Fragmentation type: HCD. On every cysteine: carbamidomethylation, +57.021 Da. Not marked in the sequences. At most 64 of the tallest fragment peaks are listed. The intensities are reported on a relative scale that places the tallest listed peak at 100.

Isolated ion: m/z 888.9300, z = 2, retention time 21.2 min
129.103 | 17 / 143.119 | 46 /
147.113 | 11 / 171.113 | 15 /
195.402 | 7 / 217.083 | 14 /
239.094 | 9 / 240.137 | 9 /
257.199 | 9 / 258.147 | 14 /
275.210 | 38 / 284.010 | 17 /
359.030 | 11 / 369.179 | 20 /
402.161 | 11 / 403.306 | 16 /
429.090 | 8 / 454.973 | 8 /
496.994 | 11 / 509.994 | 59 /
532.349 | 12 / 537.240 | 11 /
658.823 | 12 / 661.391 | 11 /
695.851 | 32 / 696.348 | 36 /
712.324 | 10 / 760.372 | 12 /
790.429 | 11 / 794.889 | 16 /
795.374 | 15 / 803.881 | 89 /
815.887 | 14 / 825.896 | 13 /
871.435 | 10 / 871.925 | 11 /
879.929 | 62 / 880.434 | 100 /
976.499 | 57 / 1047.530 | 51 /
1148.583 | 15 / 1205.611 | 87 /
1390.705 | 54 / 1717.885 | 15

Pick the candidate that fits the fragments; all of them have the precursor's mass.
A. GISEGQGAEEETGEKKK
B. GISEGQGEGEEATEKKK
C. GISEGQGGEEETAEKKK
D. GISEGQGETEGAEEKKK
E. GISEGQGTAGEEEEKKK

Best fit: E
Looking at matched b and y ions, we get 13 for A, 13 for B, 13 for C, 14 for D and 17 for E.

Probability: 0.90
Matched peaks: 129.10 is y1-H2O; 143.12 is a2; 147.11 is y1; 171.11 is b2; 217.08 is int SE; 240.14 is b3-H2O; 257.20 is y2-H2O; 258.15 is b3; 275.21 is y2; 369.18 is b4-H2O; 403.31 is y3; 532.35 is y4; 658.82 is y12-NH3^2; 661.39 is y5; 695.85 is y13^2; 696.35 is y13^2 iso1; 712.32 is b8-H2O; 760.37 is y14^2; 790.43 is y6; 794.89 is y15-H2O^2; 795.37 is y15-NH3^2; 803.88 is y15^2; 815.89 is b16^2; 879.93 is p-H2O^2; 880.43 is p-NH3^2; 976.50 is y8; 1047.53 is y9; 1148.58 is y10; 1205.61 is y11; 1390.71 is y13